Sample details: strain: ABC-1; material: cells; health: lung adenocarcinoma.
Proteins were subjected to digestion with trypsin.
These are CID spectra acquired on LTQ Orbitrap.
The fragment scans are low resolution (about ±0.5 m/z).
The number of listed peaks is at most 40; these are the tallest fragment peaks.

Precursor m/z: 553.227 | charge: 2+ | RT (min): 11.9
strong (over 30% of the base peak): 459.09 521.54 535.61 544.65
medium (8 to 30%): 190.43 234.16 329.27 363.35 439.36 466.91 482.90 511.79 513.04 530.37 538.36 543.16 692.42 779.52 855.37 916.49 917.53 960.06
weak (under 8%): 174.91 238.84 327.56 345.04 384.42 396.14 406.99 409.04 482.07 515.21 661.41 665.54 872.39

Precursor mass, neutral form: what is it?
Evaluating 2 × (m/z − 1.00728) gives 1104.439 Da.

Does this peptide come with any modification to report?
Yes. What should be reported: acetylation on the N-terminus and oxidation on M1.

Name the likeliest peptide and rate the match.
[Acetyl]-M[Oxidation]HSEAEESK (prob. 0.99)

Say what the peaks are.
234.16,y2+
363.35,y3+
692.42,y6+
779.52,y7+
916.49,y8+
459.09,y8++
190.43,b1+
543.16,b4+
872.39,b7+
396.14,b3-H2O+
515.21,a4+
544.65,precursor-H2O++
917.53,y8+ M+1